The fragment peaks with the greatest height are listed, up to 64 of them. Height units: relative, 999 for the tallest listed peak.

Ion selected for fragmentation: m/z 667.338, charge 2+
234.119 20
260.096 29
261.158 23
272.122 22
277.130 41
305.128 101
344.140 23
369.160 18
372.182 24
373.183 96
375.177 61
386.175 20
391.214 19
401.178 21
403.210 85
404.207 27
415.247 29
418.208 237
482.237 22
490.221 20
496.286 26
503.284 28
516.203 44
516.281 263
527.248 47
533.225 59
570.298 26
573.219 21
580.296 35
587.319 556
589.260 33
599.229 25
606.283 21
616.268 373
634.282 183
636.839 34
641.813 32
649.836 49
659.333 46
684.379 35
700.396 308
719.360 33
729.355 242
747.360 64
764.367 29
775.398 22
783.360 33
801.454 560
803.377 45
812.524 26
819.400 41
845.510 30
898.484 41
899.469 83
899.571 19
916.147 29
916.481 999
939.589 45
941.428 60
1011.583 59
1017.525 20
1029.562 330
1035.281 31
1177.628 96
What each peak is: 261.158 (int FL); 277.130 (a2); 305.128 (b2); 386.175 (y3-NH3); 401.178 (b3-NH3); 403.210 (y3); 418.208 (b3); 516.203 (b4-NH3); 516.281 (y4); 533.225 (b4); 570.298 (y5-NH3); 587.319 (y5); 606.283 (a5); 616.268 (b5-H2O); 634.282 (b5); 729.355 (b6-H2O); 747.360 (b6); 801.454 (y7); 898.484 (y8-H2O); 899.469 (y8-NH3); 916.481 (y8); 1029.562 (y9)
Potential peptides:
* (carb)-NFLDTLALNNR	0.90
Explained intensity: 71%
Bond coverage: 7 of 10
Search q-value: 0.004
Source protein: ATP synthase subunit 5, mitochondrial (PDIGIT_LOCUS12720, A0A9W4XPI7)
Location: 124-134
Protein's organism: Periconia digitata
Measured neutral mass: 1332.661 Da

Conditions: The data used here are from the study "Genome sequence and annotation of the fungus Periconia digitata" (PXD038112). Species: Periconia digitata. The sample: strain: Y3 (CNCM I-4278); material: mycelium. Enzyme used for proteolysis: trypsin. Spectra from timsTOF Pro.